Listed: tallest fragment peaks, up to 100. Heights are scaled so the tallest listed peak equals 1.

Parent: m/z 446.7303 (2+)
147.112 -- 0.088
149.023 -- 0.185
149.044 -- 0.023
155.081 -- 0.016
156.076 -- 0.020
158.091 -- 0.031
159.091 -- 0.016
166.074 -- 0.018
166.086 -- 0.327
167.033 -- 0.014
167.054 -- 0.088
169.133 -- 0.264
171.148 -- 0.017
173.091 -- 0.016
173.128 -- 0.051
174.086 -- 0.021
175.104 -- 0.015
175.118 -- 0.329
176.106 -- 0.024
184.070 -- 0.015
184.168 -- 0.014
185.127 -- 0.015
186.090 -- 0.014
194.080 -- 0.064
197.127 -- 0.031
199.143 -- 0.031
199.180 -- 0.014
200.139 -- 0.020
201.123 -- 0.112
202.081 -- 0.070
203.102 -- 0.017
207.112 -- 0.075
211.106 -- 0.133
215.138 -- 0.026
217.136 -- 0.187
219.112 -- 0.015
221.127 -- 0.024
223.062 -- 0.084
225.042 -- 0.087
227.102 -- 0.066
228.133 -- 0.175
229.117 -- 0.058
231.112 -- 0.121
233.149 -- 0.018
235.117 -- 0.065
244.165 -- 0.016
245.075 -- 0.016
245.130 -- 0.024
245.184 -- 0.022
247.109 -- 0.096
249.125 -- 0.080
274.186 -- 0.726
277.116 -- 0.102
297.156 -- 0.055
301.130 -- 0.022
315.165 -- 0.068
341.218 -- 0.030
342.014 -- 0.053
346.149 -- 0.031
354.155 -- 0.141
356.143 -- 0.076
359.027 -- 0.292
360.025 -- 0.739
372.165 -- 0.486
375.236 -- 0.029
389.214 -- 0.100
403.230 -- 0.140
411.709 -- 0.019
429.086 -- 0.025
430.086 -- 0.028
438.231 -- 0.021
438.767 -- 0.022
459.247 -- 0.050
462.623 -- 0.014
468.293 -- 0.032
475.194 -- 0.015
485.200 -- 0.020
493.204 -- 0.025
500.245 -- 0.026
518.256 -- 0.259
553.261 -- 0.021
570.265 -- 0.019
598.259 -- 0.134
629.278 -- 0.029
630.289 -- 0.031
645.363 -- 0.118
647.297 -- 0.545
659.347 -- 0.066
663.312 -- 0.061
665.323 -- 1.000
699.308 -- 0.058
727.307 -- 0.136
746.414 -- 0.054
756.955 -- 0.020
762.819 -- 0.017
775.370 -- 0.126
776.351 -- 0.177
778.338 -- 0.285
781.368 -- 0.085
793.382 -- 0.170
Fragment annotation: 175.118 [y(1) +R] | 274.186 [y(2) +V] | 389.214 [y(3) +D] | 518.256 [y(4) +E] | 665.323 [y(5) +F] | 793.382 [y(6) +Q] | 228.133 [b(2) +VQ] | 158.091 [y(1)-17] | 500.245 [y(4)-18] | 775.370 [y(6)-18] | 776.351 [y(6)-17] | 211.106 [b(2)-17] | 200.139 [a(2)]
Proposed peptide: VQFEDVR
Probability: 99%
Modified residues: none; Chemical formula: C39H61N11O13; Monoisotopic mass: 891.4450 Da; Backbone bonds with an ion: 6 of 6; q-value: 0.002; Neutral mass: 891.446 Da; Residues the ladder does not order: none

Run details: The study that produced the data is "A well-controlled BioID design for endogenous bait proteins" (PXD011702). The biological source of the sample is Homo sapiens. Recorded for this sample: strain: HCT116; material: cells; treatment: doxorubicin and biotin; dose: doxorubicin 1 µM; biotin 50 µM; time: 24 h; medium: McCoy's 5A with dialyzed FBS; extract: streptavidin enrichment of biotinylated proteins. Digestion was done with trypsin. The mass spectrometer was Q Exactive. Peaks come from MaxQuant's processed lists, in which most multiply charged fragments are given as 1+.